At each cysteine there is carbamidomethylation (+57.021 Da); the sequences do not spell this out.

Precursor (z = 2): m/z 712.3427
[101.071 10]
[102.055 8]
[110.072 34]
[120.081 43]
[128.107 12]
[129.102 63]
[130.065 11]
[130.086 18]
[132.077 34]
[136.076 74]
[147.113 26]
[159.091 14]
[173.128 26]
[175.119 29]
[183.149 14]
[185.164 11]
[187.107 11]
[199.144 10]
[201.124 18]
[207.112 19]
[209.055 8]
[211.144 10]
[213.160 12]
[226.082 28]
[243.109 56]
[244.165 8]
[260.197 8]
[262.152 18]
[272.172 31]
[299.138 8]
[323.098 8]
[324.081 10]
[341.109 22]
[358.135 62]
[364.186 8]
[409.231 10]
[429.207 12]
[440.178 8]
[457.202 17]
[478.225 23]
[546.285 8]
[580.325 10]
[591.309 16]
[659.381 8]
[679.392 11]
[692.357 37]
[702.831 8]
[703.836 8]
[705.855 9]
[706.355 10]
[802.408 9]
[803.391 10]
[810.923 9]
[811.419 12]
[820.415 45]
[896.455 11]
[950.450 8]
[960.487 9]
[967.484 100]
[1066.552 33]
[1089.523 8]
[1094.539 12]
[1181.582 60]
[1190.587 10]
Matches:
* NQDVFQTLSESR 99%
Modified residues: none; Chemical formula: C59H94N18O23; Intensity explained: 54%; Bonds covered: 9 of 11; Species: Mus musculus
Explained peaks: y1 +R at 175.119, y2 +S at 262.152, y4 +SE at 478.225, y5 +L at 591.309, y6 +T at 692.357, y7 +Q at 820.415, y8 +F at 967.484, y9 +V at 1066.552, y10 +D at 1181.582, b2 +NQ at 243.109, b3 +D at 358.135, b4 +V at 457.202, y7-18 at 802.408, y7-17 at 803.391, y8-17 at 950.450, b2-17 at 226.082, b3-17 at 341.109, b4-17 at 440.178, a4 at 429.207, p-17^2+ at 703.836, int LS-28 at 173.128, int LS at 201.124, imm. Q at 101.071, imm. E at 102.055, imm. F at 120.081

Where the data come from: The origin of the sample is Mus musculus. Recorded for this sample: strain: C57BL/6; material: jejunum enterocytes. The digesting enzyme was trypsin. The data were collected using HCD fragmentation.